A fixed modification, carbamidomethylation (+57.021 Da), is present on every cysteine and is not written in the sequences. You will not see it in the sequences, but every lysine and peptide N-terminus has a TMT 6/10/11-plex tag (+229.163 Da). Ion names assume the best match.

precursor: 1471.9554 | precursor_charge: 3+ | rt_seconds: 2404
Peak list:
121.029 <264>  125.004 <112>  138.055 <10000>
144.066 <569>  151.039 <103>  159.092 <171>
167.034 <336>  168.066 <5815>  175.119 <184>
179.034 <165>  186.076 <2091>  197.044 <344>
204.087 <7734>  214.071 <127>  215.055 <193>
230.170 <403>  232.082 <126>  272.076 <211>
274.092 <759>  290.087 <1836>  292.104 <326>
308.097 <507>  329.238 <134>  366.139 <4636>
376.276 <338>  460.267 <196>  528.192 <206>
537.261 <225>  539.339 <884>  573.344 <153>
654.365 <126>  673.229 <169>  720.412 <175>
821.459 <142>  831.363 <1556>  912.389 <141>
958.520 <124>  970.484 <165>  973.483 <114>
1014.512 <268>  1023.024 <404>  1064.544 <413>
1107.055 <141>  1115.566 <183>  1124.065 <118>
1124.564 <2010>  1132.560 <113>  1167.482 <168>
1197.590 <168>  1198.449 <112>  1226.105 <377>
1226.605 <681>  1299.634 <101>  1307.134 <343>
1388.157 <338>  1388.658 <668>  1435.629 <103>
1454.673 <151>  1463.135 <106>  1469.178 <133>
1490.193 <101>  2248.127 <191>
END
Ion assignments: ox HexNAc fragment at 138.055, ox HexNAc fragment at 144.066, ox HexNAc-2H2O at 168.066, ox HexNAc-H2O at 186.076, ox HexNAc at 204.087, tag ion at 230.170, ox NeuAc-H2O at 274.092, ox NeuGc-H2O at 290.087, ox NeuAc at 292.104, ox NeuGc at 308.097, ox HexHexNAc at 366.139, y1 at 376.276, ox Hex2HexNAc at 528.192, y2 at 539.339, b3 at 573.344, y3 at 654.365, b4 at 720.412, b5 at 821.459, b6 at 958.520, y6 at 973.483, Y0²⁺ at 1023.024, Y1²⁺ at 1124.564, Y1+Fuc²⁺ at 1197.590, Y2²⁺ at 1226.105, Y2²⁺ iso1 at 1226.605, Y3²⁺ at 1307.134, Y4²⁺ at 1388.157, Y4²⁺ iso1 at 1388.658, Y5²⁺ at 1469.178, Y1 at 2248.127
Peptide call: LTEFTHN[Glycan:HexNAc4Hex5Fuc1NeuAc1NeuGc1]STMDYK selected as M+2 (0.90)
Mods: an N-glycan of composition HexNAc4Hex5Fuc1NeuAc1NeuGc1 on N7 | Chemical formula: C175[13C]8H289N25[15N]2O94S | Matched intensity: 86% | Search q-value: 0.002 | Source protein: Complement factor H (Cfh, P06909) | Taxon: Mus musculus | Measured neutral mass: 4412.844 Da (M+2 peak)

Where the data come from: The sample originates from Mus musculus. Recorded for this sample: strain: NOD; fraction: HiRIEF fraction 01. The digesting enzyme was trypsin. Data were collected with HCD fragmentation on Q Exactive HF.